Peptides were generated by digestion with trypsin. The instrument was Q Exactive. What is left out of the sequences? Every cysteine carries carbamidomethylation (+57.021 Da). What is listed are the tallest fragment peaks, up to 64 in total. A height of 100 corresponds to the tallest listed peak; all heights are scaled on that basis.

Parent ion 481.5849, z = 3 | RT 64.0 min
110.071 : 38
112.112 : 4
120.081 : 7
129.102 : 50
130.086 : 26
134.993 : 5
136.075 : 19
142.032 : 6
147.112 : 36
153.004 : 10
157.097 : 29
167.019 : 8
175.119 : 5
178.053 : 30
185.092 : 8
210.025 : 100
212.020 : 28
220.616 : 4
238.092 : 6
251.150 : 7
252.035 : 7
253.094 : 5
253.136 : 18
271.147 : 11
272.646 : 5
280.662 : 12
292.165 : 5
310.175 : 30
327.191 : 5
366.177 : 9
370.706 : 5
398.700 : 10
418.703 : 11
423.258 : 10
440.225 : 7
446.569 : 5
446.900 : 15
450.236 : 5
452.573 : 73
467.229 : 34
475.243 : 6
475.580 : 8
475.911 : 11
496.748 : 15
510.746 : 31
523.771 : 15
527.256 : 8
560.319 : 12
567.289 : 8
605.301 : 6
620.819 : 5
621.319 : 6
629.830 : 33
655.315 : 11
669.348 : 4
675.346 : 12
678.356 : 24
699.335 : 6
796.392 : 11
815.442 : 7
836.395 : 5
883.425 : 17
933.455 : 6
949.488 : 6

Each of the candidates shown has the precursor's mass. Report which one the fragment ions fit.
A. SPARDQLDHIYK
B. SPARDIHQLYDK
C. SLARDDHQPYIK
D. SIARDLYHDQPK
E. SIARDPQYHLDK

The answer is SPARDQLDHIYK, option A.

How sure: near certain, 99%
Fragment annotation: 147.112 y1, 310.175 y2, 423.258 y3, 560.319 y4, 280.662 y4++, 675.346 y5, 629.830 y10++, 678.356 y11++, 452.573 y11+++, 185.092 b2, 527.256 b5, 655.315 b6, 883.425 b8, 510.746 b9++, 567.289 b10++, 129.102 y1-H2O, 130.086 y1-NH3, 292.165 y2-H2O, 450.236 y7-NH3++, 620.819 y10-H2O++, 621.319 y10-NH3++, 669.348 y11-H2O++, 157.097 a2, 475.580 p-H2O+++, 475.911 p-NH3+++, 251.150 internal HI, 253.094 internal DH, 366.177 internal LDH, 440.225 internal PARD, 110.071 imm H, 136.075 imm Y